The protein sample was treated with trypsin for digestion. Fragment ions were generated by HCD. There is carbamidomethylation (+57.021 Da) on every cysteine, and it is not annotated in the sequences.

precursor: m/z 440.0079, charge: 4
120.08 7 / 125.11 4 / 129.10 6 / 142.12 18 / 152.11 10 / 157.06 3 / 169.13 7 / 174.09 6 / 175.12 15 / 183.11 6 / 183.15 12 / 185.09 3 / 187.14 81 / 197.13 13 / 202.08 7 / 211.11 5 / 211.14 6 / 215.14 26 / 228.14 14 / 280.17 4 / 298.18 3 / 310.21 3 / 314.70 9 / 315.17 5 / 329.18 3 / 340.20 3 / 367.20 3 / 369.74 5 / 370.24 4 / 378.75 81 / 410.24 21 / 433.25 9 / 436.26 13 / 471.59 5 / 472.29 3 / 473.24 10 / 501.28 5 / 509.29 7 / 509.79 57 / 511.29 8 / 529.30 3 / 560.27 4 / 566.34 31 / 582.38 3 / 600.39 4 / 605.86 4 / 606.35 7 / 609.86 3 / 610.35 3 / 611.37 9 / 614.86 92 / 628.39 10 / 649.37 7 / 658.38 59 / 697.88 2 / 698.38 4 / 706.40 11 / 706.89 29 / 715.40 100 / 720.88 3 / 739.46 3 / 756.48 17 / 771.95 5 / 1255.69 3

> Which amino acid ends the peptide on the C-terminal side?
Arginine, symbol R.

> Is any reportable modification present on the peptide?
No.

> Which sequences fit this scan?
1. LTLNSPIFDKPLSRR | 99%

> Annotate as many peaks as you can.
y1 = 175.12, y5 = 628.39, y5 2+ = 314.70, y6 = 756.48, y6 2+ = 378.75, y7 2+ = 436.26, y8 2+ = 509.79, y8 3+ = 340.20, y9 2+ = 566.34, y10 2+ = 614.86, y10 3+ = 410.24, y11 2+ = 658.38, y12 2+ = 715.40, y13 2+ = 771.95, b2 = 215.14, b5 = 529.30, y5-NH3 = 611.37, y6-NH3 = 739.46, y6-H2O 2+ = 369.74, y6-NH3 2+ = 370.24, y8-NH3 2+ = 501.28, y10-H2O 2+ = 605.86, y10-NH3 2+ = 606.35, y11-H2O 2+ = 649.37, y12-H2O 2+ = 706.40, y12-NH3 2+ = 706.89, b2-H2O = 197.13, b3-H2O = 310.21, b5-H2O = 511.29, a2 = 187.14, int. NS-CO = 174.09, int. PI-CO = 183.15, int. SP = 185.09, int. NS = 202.08, int. PI = 211.14, int. LN = 228.14, int. SPI-H2O = 280.17, int. SPI = 298.18, int. LNS = 315.17, int. TLN = 329.18, int. PIFD = 473.24, imm F = 120.08

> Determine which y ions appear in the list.
y1, y5, y6, y7, y8, y9, y10, y11, y12 and y13.

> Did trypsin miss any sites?
After R14; 1 in total.

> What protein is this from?
Cyclin-dependent kinase 16 (CDK16, Q00536), residues 134 to 148.

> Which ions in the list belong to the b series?
b2 and b5.